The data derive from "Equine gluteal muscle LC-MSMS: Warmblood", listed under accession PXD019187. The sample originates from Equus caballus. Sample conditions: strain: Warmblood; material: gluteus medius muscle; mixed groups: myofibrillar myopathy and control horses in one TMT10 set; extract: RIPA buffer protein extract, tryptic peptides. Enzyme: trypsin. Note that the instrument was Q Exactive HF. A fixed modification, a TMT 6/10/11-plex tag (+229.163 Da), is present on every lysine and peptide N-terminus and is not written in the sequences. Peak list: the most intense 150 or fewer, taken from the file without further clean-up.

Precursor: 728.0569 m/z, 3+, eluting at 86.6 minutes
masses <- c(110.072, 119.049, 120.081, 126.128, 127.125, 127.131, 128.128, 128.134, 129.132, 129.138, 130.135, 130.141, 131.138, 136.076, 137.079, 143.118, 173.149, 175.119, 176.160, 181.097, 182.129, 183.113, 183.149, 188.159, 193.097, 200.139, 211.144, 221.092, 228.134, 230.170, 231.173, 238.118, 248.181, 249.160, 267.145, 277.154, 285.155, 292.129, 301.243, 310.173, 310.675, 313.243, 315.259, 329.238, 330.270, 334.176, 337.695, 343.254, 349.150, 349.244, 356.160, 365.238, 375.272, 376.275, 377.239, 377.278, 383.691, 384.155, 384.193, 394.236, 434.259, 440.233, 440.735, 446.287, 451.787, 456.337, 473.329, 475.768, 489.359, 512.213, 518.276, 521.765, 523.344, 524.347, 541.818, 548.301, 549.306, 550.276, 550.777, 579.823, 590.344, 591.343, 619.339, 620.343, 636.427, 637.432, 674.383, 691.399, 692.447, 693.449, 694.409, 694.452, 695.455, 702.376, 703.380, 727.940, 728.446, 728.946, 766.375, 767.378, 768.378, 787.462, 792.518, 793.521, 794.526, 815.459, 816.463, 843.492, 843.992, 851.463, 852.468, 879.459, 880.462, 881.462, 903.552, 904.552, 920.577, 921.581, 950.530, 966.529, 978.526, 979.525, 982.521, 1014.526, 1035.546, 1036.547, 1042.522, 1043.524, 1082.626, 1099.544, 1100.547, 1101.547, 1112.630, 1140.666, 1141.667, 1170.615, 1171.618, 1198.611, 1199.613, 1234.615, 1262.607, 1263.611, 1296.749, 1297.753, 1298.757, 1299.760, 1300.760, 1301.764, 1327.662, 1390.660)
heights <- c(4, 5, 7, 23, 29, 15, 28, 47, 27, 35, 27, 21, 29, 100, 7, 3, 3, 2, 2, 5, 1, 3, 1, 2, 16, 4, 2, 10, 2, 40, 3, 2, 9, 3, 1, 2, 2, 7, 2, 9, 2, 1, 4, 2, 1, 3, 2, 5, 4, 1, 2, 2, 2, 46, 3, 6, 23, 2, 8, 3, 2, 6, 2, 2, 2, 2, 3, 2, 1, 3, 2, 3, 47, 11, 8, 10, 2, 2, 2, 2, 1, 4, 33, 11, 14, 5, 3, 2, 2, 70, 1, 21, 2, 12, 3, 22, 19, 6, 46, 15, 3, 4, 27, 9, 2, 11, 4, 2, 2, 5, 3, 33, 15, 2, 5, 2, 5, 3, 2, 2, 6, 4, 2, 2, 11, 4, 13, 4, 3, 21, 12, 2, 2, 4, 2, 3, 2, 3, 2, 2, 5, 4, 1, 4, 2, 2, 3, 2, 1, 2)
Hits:
  FGNAM[Oxidation]LYGYQVGLFK | 0.99
Mods: oxidation on M5 | Molecular formula: C98[13C]8H158N20[15N]2O25S | Precursor mass error: -9.6 ppm | Matched intensity: 82% | Bond coverage: 14 of 14 | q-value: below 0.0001 | Precursor neutral mass: 2181.149 Da | Order not shown by the fragments: none
Marked peaks: 376.275: y1 | 523.344: y2 | 636.427: y3 | 693.449: y4 | 792.518: y5 | 920.577: y6 | 1140.666: y8 | 377.239: b1 | 434.259: b2 | 548.301: b3 | 619.339: b4 | 766.375: b5 | 879.459: b6 | 1042.522: b7 | 1099.544: b8 | 1262.607: b9 | 1390.660: b10 | 903.552: y6-NH3 | 702.376: b5-CH4SO | 815.459: b6-CH4SO | 978.526: b7-CH4SO | 1035.546: b8-CH4SO | 1198.611: b9-CH4SO | 349.244: a1 | 591.343: a4 | 851.463: a6 | 1014.526: a7 | 1234.615: a9 | 193.097: internal YG-CO | 200.139: internal QV-CO | 221.092: internal YG | 228.134: internal QV | 249.160: internal LY-CO | 277.154: internal LY | 285.155: internal QVG | 292.129: internal YQ | 334.176: internal LYG | 349.150: internal GYQ | 384.155: internal YGY | 512.213: internal YGYQ | 120.081: F immonium | 136.076: Y immonium | 230.170: intact tag | 126.128: reporter | 127.125: reporter | 127.131: reporter | 128.128: reporter | 128.134: reporter | 129.132: reporter | 129.138: reporter | 130.135: reporter | 130.141: reporter | 131.138: reporter | 137.079: Y immonium M+1 | 231.173: intact tag M+1 | 377.278: y1 M+1 | 524.347: y2 M+1 | 549.306: b3 M+1 | 620.343: b4 M+1 | 637.432: y3 M+1 | 694.452: y4 M+1 | 695.455: y4 M+2 | 703.380: b5-CH4SO M+1 | 767.378: b5 M+1 | 768.378: b5 M+2 | 793.521: y5 M+1 | 794.526: y5 M+2 | 816.463: b6-CH4SO M+1 | 852.468: a6 M+1 | 880.462: b6 M+1 | 881.462: b6 M+2 | 904.552: y6-NH3 M+1 | 921.581: y6 M+1 | 979.525: b7-CH4SO M+1 | 1036.547: b8-CH4SO M+1 | 1043.524: b7 M+1 | 1100.547: b8 M+1 | 1101.547: b8 M+2 | 1141.667: y8 M+1 | 1199.613: b9-CH4SO M+1 | 1263.611: b9 M+1